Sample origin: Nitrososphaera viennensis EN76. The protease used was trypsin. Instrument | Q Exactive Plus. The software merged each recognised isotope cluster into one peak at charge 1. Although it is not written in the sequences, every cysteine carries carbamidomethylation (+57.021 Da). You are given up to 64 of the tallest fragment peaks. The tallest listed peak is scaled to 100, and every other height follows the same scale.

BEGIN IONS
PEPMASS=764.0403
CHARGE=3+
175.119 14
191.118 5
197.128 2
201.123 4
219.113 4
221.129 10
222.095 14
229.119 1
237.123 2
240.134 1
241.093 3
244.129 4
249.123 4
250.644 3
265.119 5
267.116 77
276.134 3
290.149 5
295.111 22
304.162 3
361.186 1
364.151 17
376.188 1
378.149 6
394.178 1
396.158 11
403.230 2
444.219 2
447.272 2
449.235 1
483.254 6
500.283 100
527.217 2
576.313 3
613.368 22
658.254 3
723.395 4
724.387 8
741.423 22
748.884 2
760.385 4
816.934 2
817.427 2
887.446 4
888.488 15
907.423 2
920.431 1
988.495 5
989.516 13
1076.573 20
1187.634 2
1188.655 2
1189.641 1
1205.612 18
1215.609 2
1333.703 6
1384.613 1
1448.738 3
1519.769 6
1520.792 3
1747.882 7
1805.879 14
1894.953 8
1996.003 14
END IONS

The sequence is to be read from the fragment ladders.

The precursor is at m/z 764.0403, its charge is 3+, and its neutral mass is 2289.099 Da.

Reading the y ions from the C-terminus, with water plus a proton (19.018) as the start:
y1 175.119: +156.101 = R
y2 304.162: +129.043 = E
y3 403.230: +99.068 = V
y4 500.283: +97.053 = P
y5 613.368: +113.085 = L/I
y6 741.423: +128.055 = Q
y7 888.488: +147.065 = F
y9 1076.573: +188.085 = a gap consistent with S + T
y10 1205.612: +129.039 = E
y11 1333.703: +128.091 = K
y12 1448.738: +115.035 = D
y13 1519.769: +71.031 = A
y15 1747.882: +228.113 = a gap consistent with D + L/I, or E + V, or M + P
y16 1894.953: +147.071 = F
y17 1996.003: +101.050 = T
Step from the last y ion to MH+: 294.10 = a gap consistent with F + M(+15.99), or M + Y

b ions: N-terminus first, starting mass one proton (1.007):
b2 295.111: +294.104 = a gap consistent with F + M(+15.99), or M + Y
b3 396.158: +101.047 = T
b5 658.254: +262.096 = a gap consistent with D + F, or M + M

Across the two ladders, b 658.254 to the complement of y 1747.882: 115.02 = D
Across the two ladders, b 658.254 to the complement of y 1519.769: 113.09 = L/I

Reading, N- to C-terminus: (294.104 Da)TFDLADKE(188.085 Da)FQLPVER (unresolved stretches are given as masses). Leu and Ile weigh the same, so both are written L.

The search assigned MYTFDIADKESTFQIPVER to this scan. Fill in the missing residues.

294.104 Da is MY, whose residues add up to 294.104.
188.085 Da is ST, whose residues add up to 188.080.
Whole peptide: calculated 2289.099 Da, measured 2289.099.

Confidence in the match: 99%
Peak annotations: y1 at 175.119, int. PV at 197.128, int. DI-CO at 201.123, int. TF-CO at 221.129, int. DI at 229.119, int. YT-CO at 237.123, int. DK at 244.129, int. TF at 249.123, y4²⁺ at 250.644, int. YT at 265.119, a2 at 267.116, int. FQ at 276.134, b2 at 295.111, y2 at 304.162, int. TFD at 364.151, int. FDI at 376.188, b3-H2O at 378.149, b3 at 396.158, y3 at 403.230, y4-NH3 at 483.254, y4 at 500.283, int. YTFD at 527.217, y5 at 613.368, b5 at 658.254, y6 at 741.423, y13²⁺ at 760.385, y14²⁺ at 816.934, y7 at 888.488, y9 at 1076.573, y10 at 1205.612, y11 at 1333.703, b12-H2O at 1384.613, y12 at 1448.738, y13 at 1519.769, y15 at 1747.882, y16 at 1894.953, y17 at 1996.003